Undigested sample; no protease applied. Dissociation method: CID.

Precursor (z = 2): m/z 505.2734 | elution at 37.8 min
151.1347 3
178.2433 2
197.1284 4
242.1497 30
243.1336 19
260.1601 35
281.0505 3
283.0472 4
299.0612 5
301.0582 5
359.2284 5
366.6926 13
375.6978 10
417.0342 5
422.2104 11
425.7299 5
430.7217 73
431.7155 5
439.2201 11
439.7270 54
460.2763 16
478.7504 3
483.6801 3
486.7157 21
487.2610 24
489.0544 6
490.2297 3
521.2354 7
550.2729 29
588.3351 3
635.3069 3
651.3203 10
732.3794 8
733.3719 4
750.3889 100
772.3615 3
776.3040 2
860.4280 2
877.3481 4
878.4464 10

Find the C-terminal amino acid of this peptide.
Leucine or isoleucine [L/I].

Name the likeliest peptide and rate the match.
GHNLQTVQL
Match confidence: 99%
Other candidates: none close

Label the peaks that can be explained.
y2 at 260.16 | y3 at 359.23 | y4 at 460.28 | y5 at 588.34 | b4 at 422.21 | b5 at 550.27 | b6 at 651.32 | b7 at 750.39 | b7 2+ at 375.70 | b8 at 878.45 | b8 2+ at 439.73 | y2-H2O at 242.15 | y2-NH3 at 243.13 | b7-H2O at 732.38 | b7-H2O 2+ at 366.69 | b8-H2O at 860.43 | b8-H2O 2+ at 430.72

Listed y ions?
y2, y3, y4 and y5.

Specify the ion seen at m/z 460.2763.
The peak at m/z 460.2763 is the ion y4, which here means the last 4 residues (TVQL), charge 1+.

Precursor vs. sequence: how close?
The error is -3.0 ppm, given a calculated m/z of 505.2749.